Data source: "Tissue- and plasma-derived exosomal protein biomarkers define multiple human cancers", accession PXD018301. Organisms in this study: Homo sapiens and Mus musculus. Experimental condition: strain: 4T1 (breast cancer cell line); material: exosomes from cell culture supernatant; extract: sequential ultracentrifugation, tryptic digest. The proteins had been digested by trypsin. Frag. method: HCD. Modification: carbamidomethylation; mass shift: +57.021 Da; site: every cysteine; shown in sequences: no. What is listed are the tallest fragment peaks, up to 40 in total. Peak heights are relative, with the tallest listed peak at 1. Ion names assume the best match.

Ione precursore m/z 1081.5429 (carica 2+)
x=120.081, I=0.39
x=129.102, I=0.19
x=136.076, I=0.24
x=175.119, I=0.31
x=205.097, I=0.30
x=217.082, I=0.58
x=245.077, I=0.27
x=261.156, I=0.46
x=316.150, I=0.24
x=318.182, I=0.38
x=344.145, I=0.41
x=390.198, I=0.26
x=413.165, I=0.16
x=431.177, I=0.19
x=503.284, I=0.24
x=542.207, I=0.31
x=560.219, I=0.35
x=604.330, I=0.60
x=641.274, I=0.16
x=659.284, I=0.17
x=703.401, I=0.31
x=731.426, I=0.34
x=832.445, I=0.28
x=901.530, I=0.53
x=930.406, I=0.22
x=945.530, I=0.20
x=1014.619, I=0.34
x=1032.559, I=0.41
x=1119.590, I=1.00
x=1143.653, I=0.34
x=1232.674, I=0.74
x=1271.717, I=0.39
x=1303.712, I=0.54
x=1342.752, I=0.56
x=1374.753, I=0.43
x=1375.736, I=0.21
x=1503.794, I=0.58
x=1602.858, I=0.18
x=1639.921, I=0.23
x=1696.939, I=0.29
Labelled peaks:
| m/z | ion |
|---|---|
| 261.156 | y3 +GGK |
| 390.198 | y4 +E |
| 503.284 | y5 +L |
| 604.330 | y6 +T |
| 703.401 | y7 +V |
| 832.445 | y8 +E |
| 945.530 | y9 +L |
| 1032.559 | y10 +S |
| 1119.590 | y11 +S |
| 1232.674 | y12 +L |
| 1303.712 | y13 +A |
| 1374.753 | y14 +A |
| 1503.794 | y15 +E |
| 1602.858 | y16 +V |
| 217.082 | b2 +SE |
| 316.150 | b3 +V |
| 431.177 | b4 +D |
| 560.219 | b5 +E |
| 659.284 | b6 +V |
| 930.406 | b9 +EAA |
| 129.102 | y1-18 |
| 413.165 | b4-18 |
| 542.207 | b5-18 |
| 641.274 | b6-18 |
| 245.077 | internal-DE |
| 344.145 | internal-EVD |
ID: SEVDEVEAALSSLEVTLEGGK
Confidence: high
Modifications: none
Elemental formula: C91H152N22O38
Monoisotopic mass: 2161.0638 Da
Explained intensity: 66%
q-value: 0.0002
Protein's organism: Mus musculus
Observed mass: 2161.071 Da
Order not fixed by the main ion series: S1-E2, G19-K21